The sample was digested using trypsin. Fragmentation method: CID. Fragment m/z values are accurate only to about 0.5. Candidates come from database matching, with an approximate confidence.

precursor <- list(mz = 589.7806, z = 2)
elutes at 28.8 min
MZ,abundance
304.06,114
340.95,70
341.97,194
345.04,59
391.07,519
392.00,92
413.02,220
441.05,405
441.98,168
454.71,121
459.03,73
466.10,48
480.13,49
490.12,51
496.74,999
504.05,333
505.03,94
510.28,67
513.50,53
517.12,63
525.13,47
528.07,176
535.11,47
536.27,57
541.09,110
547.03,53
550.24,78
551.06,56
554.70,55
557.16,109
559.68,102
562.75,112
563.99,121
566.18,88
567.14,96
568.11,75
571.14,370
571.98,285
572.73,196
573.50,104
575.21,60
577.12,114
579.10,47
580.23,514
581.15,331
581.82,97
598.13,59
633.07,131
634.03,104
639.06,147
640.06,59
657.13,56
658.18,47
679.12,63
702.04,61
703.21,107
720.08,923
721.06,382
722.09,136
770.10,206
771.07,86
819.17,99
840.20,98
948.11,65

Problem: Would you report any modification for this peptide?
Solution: None to report.

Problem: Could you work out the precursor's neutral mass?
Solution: Result 1177.547 Da; calc: (m/z − 1.00728) × 2.

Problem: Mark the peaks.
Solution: y2 at 304.06, y3 at 391.07, y4 at 504.05, y5 at 633.07, y6 at 720.08, y7 at 819.17, y9^2+ at 525.13, b4 at 459.03, y6-H2O at 702.04, y6-NH3 at 703.21, b3-H2O at 341.97, b4-H2O at 441.05, b5-H2O at 528.07, b6-H2O at 657.13, b7-H2O at 770.10, y3 isotope at 392.00, b4-H2O isotope at 441.98, y4 isotope at 505.03, y6 isotope at 721.06, b7-H2O isotope at 771.07

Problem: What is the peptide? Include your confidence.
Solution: ETEVSELSER
Estimated confidence: confident, 99%

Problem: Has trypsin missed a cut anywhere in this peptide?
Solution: Zero missed sites.